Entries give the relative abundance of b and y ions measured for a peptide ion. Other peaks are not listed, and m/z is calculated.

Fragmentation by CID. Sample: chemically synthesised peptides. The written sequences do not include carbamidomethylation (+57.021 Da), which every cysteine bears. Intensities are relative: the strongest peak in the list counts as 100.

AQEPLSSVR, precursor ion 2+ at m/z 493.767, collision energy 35
<pre>
• 175.119 -- 2 (y1)
• 200.103 -- 33 (b2)
• 274.187 -- 2 (y2)
• 281.171 -- 1 (y5^2)
• 329.146 -- 50 (b3)
• 361.219 -- 5 (y3)
• 394.219 -- 7 (y7^2)
• 426.198 -- 1 (b4)
• 448.251 -- 7 (y4)
• 458.248 -- 4 (y8^2)
• 539.282 -- 3 (b5)
• 561.336 -- 1 (y5)
• 626.314 -- 2 (b6)
• 658.388 -- 100 (y6)
• 713.346 -- 1 (b7)
• 787.431 -- 83 (y7)
• 812.415 -- 2 (b8)
</pre>

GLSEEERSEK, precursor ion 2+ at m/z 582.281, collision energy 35
<pre>
• 171.113 -- 1 (b2)
• 258.145 -- 4 (b3)
• 276.155 -- 4 (y2)
• 324.669 -- 2 (y5^2)
• 363.187 -- 8 (y3)
• 387.187 -- 4 (b4)
• 389.190 -- 3 (y6^2)
• 401.190 -- 1 (b7^2)
• 444.707 -- 9 (b8^2)
• 453.712 -- 12 (y7^2)
• 497.228 -- 100 (y8^2)
• 509.228 -- 2 (b9^2)
• 516.230 -- 8 (b5)
• 519.289 -- 41 (y4)
• 553.770 -- 37 (y9^2)
• 645.273 -- 3 (b6)
• 648.331 -- 30 (y5)
• 777.374 -- 28 (y6)
• 801.374 -- 11 (b7)
• 888.406 -- 17 (b8)
• 906.416 -- 15 (y7)
• 993.448 -- 38 (y8)
• 1017.448 -- 54 (b9)
</pre>

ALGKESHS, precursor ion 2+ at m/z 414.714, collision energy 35
<pre>
• 185.128 -- 26 (b2)
• 230.095 -- 1 (y4^2)
• 242.150 -- 3 (b3)
• 243.109 -- 3 (y2)
• 250.147 -- 1 (b5^2)
• 294.143 -- 2 (y5^2)
• 322.654 -- 48 (y6^2)
• 330.141 -- 13 (y3)
• 362.193 -- 69 (b7^2)
• 370.245 -- 15 (b4)
• 379.196 -- 43 (y7^2)
• 459.183 -- 10 (y4)
• 499.287 -- 11 (b5)
• 586.320 -- 3 (b6)
• 587.278 -- 6 (y5)
• 644.300 -- 100 (y6)
• 723.378 -- 3 (b7)
• 757.384 -- 1 (y7)
</pre>

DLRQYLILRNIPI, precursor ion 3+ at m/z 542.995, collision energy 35
<pre>
• 229.155 -- 71 (y2)
• 257.143 -- 1 (b4^2)
• 342.239 -- 1 (y3)
• 385.219 -- 1 (b3)
• 419.779 -- 2 (y7^2)
• 451.758 -- 4 (b7^2)
• 456.282 -- 1 (y4)
• 508.300 -- 2 (b8^2)
• 513.278 -- 1 (b4)
• 557.853 -- 1 (y9^2)
• 586.351 -- 2 (b9^2)
• 612.383 -- 6 (y5)
• 621.882 -- 1 (y10^2)
• 643.372 -- 11 (b10^2)
• 699.914 -- 100 (b11^2)
• 699.933 -- 100 (y11^2)
• 725.467 -- 12 (y6)
• 748.441 -- 1 (b12^2)
• 756.475 -- 1 (y12^2)
• 789.425 -- 8 (b6)
• 838.551 -- 7 (y7)
• 902.509 -- 3 (b7)
• 951.635 -- 1 (y8)
• 1015.594 -- 1 (b8)
• 1114.698 -- 1 (y9)
• 1171.695 -- 1 (b9)
</pre>

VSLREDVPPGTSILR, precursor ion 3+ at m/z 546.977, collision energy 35
<pre>
• 175.119 -- 1 (y1)
• 187.108 -- 1 (b2)
• 201.147 -- 1 (y3^2)
• 228.650 -- 1 (b4^2)
• 288.203 -- 1 (y2)
• 293.171 -- 1 (b5^2)
• 295.187 -- 1 (y5^2)
• 300.192 -- 1 (b3)
• 323.698 -- 1 (y6^2)
• 350.685 -- 1 (b6^2)
• 372.224 -- 3 (y7^2)
• 400.219 -- 4 (b7^2)
• 401.287 -- 1 (y3)
• 420.751 -- 100 (y8^2)
• 448.745 -- 16 (b8^2)
• 456.293 -- 1 (b4)
• 470.285 -- 1 (y9^2)
• 488.319 -- 2 (y4)
• 497.272 -- 3 (b9^2)
• 525.783 -- 2 (b10^2)
• 527.798 -- 1 (y10^2)
• 576.306 -- 2 (b11^2)
• 585.336 -- 1 (b5)
• 589.367 -- 1 (y5)
• 592.320 -- 1 (y11^2)
• 619.822 -- 1 (b12^2)
• 646.388 -- 3 (y6)
• 670.370 -- 1 (y12^2)
• 676.364 -- 1 (b13^2)
• 700.362 -- 4 (b6)
• 726.912 -- 2 (y13^2)
• 732.906 -- 1 (b14^2)
• 743.441 -- 22 (y7)
• 799.431 -- 60 (b7)
• 840.494 -- 5 (y8)
• 896.484 -- 1 (b8)
• 939.562 -- 1 (y9)
• 993.536 -- 1 (b9)
• 1050.558 -- 1 (b10)
</pre>

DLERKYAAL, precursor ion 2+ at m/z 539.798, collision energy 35
<pre>
• 203.139 -- 8 (y2)
• 229.118 -- 9 (b2)
• 274.176 -- 2 (y3)
• 283.171 -- 1 (y5^2)
• 358.161 -- 3 (b3)
• 361.221 -- 18 (y6^2)
• 403.214 -- 7 (b6^2)
• 425.743 -- 16 (y7^2)
• 437.239 -- 6 (y4)
• 438.732 -- 24 (b7^2)
• 474.251 -- 66 (b8^2)
• 482.285 -- 100 (y8^2)
• 514.262 -- 7 (b4)
• 565.334 -- 5 (y5)
• 642.357 -- 16 (b5)
• 721.436 -- 11 (y6)
• 805.420 -- 13 (b6)
• 850.478 -- 8 (y7)
• 876.457 -- 18 (b7)
• 947.495 -- 3 (b8)
</pre>

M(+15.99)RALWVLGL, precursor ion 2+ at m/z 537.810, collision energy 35
<pre>
• 189.123 -- 17 (y2)
• 302.207 -- 31 (y3)
• 304.144 -- 1 (b2)
• 337.676 -- 1 (b5^2)
• 375.181 -- 2 (b3)
• 387.210 -- 13 (b6^2)
• 401.276 -- 16 (y4)
• 443.752 -- 85 (b7^2)
• 464.292 -- 1 (y8^2)
• 472.263 -- 100 (b8^2)
• 488.265 -- 12 (b4)
• 587.355 -- 11 (y5)
• 674.344 -- 21 (b5)
• 700.439 -- 2 (y6)
• 771.476 -- 1 (y7)
• 773.413 -- 60 (b6)
• 886.497 -- 50 (b7)
• 927.577 -- 1 (y8)
• 943.518 -- 9 (b8)
</pre>

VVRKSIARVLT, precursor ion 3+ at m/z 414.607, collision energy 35
<pre>
• 120.066 -- 4 (y1)
• 178.126 -- 1 (b3^2)
• 199.144 -- 4 (b2)
• 233.150 -- 2 (y2)
• 242.174 -- 15 (b4^2)
• 280.182 -- 1 (y5^2)
• 285.690 -- 17 (b5^2)
• 332.218 -- 1 (y3)
• 342.232 -- 19 (b6^2)
• 355.245 -- 5 (b3)
• 377.750 -- 3 (b7^2)
• 380.240 -- 2 (y7^2)
• 444.287 -- 1 (y8^2)
• 455.801 -- 9 (b8^2)
• 483.340 -- 53 (b4)
• 488.319 -- 10 (y4)
• 505.335 -- 20 (b9^2)
• 522.338 -- 36 (y9^2)
• 559.356 -- 60 (y5)
• 561.877 -- 100 (b10^2)
• 570.372 -- 8 (b5)
• 571.872 -- 35 (y10^2)
• 672.440 -- 11 (y6)
• 683.456 -- 1 (b6)
• 754.493 -- 1 (b7)
• 759.472 -- 5 (y7)
• 887.567 -- 1 (y8)
• 910.594 -- 1 (b8)
</pre>